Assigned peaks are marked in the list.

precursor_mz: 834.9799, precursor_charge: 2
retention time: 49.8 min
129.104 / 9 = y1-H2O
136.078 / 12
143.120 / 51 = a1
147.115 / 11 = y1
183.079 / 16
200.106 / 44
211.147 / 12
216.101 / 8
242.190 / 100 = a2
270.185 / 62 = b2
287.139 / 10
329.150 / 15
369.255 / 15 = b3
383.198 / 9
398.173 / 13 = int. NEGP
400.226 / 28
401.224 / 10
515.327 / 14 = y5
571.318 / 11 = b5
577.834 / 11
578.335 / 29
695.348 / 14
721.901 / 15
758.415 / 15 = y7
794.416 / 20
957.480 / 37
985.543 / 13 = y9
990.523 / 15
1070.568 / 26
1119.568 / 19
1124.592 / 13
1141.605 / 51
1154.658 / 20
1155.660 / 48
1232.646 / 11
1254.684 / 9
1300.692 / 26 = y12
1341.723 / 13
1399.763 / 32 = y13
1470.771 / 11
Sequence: [Carbamidomethyl]-LVVSDIQVNEGPTLK (favoured)
Precursor neutral mass: 1667.945 Da

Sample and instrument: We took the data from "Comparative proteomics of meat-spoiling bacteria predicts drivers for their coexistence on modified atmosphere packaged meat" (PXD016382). Digestion of the proteins employed trypsin. Spectra from Q Exactive HF-X, fragmentation method HCD.